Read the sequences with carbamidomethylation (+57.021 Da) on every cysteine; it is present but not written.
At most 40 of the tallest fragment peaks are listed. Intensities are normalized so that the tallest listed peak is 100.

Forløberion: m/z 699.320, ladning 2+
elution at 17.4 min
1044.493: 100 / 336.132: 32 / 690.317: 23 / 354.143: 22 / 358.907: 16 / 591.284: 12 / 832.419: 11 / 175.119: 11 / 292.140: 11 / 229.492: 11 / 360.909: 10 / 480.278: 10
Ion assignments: 175.119 [y1 +R], 832.419 [y7], 1044.493 [y9 +PD], 591.284 [y10++ +H], 354.143 [b3 +ESH], 336.132 [b3-H2O], 690.317 [p-H2O++]
Candidate peptides:
1. ESHPDATEDLQR (90%)
Molecular formula: C56H88N18O24
Matched intensity: 79%
Precursor neutral mass: 1396.625 Da
Cleavage: one end was not made by the enzyme
Stretches of unproven order: E1-S2, P4-D5, A6-Q11

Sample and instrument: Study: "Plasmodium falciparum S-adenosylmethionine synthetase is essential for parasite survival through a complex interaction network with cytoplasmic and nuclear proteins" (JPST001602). Recorded for this sample: organism: Plasmodium falciparum; strain: NF54; extract: streptavidin pull-down of biotinylated proteins; method: nanoLC-MS/MS Orbitrap Exploris 480 DDA positive mode. Protease: trypsin. Fragmentation by HCD.